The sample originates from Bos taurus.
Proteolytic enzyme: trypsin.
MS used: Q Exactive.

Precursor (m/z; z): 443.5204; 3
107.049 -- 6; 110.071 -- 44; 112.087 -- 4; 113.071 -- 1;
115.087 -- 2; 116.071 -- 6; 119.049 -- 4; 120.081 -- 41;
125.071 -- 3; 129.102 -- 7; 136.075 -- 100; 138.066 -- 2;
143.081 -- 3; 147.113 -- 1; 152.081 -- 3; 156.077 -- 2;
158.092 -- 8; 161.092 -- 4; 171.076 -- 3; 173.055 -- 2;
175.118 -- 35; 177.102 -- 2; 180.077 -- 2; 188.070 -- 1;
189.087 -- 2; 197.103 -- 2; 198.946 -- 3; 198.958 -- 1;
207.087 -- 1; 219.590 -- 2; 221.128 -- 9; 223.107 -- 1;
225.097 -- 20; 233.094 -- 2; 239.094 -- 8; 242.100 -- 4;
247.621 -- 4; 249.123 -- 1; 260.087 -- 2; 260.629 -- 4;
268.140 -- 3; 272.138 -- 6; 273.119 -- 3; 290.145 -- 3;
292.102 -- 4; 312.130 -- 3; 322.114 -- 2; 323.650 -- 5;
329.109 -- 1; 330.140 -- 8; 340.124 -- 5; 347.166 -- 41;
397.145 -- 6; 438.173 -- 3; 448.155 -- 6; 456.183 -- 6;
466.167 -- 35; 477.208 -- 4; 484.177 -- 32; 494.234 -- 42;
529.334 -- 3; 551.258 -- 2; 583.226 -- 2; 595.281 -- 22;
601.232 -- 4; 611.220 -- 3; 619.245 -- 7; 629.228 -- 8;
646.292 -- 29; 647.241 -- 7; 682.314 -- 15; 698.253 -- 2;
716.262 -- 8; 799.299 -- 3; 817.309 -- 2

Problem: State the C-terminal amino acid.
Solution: Arginine, i.e. R.

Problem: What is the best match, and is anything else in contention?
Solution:
- HSDGSYSTFGDR [99%]

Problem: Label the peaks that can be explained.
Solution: 175.118 y1, 290.145 y2, 347.166 y3, 494.234 y4, 247.621 y4^2+, 595.281 y5, 682.314 y6, 225.097 b2, 340.124 b3, 397.145 b4, 484.177 b5, 647.241 b6, 158.092 y1-NH3, 273.119 y2-NH3, 330.140 y3-NH3, 477.208 y4-NH3, 207.087 b2-H2O, 322.114 b3-H2O, 466.167 b5-H2O, 629.228 b6-H2O, 716.262 b7-H2O, 817.309 b8-H2O, 197.103 a2, 312.130 a3, 456.183 a5, 619.245 a6, 161.092 int ST-CO, 171.076 int ST-H2O, 173.055 int DG, 189.087 int ST, 221.128 int TF-CO, 249.123 int TF, 260.087 int SDG, 110.071 imm H, 112.087 imm R-NH3, 120.081 imm F, 136.075 imm Y